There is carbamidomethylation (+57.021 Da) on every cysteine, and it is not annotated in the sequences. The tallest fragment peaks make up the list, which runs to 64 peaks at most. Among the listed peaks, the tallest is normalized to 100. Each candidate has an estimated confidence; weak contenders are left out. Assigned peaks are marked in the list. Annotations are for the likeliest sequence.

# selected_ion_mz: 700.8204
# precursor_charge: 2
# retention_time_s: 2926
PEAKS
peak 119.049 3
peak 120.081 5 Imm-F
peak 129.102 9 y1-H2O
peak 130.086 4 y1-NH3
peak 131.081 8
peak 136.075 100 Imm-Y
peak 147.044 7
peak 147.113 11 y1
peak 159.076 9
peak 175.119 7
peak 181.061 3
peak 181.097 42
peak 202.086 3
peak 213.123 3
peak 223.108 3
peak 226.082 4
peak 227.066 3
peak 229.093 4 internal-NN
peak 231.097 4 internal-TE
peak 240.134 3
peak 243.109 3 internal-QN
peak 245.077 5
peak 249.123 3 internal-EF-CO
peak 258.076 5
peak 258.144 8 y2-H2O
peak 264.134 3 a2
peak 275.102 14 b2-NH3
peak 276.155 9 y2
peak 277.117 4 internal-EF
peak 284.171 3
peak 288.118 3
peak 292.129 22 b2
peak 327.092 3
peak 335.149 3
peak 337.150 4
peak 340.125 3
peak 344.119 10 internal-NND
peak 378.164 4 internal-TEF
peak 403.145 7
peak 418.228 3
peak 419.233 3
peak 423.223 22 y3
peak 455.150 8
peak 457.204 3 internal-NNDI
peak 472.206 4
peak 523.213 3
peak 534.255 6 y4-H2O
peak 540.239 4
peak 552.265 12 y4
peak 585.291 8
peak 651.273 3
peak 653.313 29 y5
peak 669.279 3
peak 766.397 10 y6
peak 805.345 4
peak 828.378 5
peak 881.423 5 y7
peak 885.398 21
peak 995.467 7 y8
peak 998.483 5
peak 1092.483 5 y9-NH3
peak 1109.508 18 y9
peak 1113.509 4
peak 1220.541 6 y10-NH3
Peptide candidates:
1. YQNNDITEFEK, probability 99%
Modifications: none | Formula: C61H89N15O23 | Protein's organism: Homo sapiens | Observed mass: 1399.626 Da | Order not shown by the fragments: Y1-Q2

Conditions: Taxon: Homo sapiens. Sample details: clinical group: histologically normal; time: adult; material: gallbladder; extract: basic reversed-phase peptide fractionation; method: basic reversed-phase fractionation, LTQ Orbitrap Elite; fraction: 17. The spectra were recorded with HCD fragmentation.